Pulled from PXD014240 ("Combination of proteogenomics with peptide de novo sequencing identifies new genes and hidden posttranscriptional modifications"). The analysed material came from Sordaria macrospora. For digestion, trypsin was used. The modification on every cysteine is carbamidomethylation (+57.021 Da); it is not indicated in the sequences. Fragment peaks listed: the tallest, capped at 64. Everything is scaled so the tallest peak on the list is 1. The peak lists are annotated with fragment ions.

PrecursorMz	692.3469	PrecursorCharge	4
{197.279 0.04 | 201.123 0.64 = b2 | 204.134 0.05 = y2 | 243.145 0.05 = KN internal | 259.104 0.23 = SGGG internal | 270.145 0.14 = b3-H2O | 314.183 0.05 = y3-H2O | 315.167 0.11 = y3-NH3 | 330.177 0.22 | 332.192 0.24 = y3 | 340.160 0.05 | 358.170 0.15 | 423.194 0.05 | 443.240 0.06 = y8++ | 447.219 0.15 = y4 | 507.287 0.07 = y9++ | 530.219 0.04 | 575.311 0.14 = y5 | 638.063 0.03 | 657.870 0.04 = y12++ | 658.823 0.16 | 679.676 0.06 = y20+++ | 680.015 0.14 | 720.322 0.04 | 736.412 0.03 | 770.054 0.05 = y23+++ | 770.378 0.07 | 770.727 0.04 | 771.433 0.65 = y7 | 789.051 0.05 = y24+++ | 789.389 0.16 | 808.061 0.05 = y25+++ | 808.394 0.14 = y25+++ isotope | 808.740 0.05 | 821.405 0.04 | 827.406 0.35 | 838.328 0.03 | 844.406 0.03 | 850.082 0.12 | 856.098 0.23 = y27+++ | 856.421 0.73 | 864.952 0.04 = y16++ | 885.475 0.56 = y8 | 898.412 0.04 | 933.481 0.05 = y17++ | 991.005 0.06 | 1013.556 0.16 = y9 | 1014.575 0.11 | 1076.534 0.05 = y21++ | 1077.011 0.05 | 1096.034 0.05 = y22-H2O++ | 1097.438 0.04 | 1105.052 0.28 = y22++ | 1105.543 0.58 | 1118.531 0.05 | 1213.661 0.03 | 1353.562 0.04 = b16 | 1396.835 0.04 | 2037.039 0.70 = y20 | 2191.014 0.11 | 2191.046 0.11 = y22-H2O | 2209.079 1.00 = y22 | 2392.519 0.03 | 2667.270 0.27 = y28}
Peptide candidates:
1) VTSGGGVGDGGGHEEGVTTVKNPVKDQGK [99%]
Modified residues: none
Mass error: +0.2 ppm
Intensity explained: 64%
Bonds covered: 19 of 28
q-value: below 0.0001